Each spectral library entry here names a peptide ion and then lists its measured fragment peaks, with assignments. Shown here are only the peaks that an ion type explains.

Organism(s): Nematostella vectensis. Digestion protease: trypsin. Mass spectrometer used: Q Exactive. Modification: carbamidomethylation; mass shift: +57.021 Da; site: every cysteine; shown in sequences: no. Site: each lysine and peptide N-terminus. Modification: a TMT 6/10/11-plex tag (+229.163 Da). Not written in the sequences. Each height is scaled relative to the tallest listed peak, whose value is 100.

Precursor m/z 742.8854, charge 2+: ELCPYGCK
1126.553,17 = y7
1109.493,4 = b7
1081.495,4 = a7
1013.471,25 = y6
949.460,6 = b6
892.439,9 = b5
864.445,7 = a5
853.441,73 = y5
756.387,10 = y4
632.325,42 = b3
604.331,23 = a3
593.325,31 = y3
536.304,11 = y2
472.295,29 = b2
444.300,11 = a2
427.223,4 = y5 2+
376.274,24 = y1
359.211,58 = b1
331.216,21 = a1
230.169,100 = intact tag
136.075,8 = Y immonium
133.042,4 = C(cam) immonium
Match confidence: very high

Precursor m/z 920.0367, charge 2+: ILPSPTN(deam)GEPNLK
1383.724,6 = y11
953.546,4 = b7
886.517,12 = y6
700.453,21 = y4
640.422,4 = b4
489.358,5 = y2
456.337,30 = b2
428.342,4 = a2
376.274,25 = y1
343.253,66 = b1
315.258,30 = a1
230.169,100 = intact tag
Match confidence: high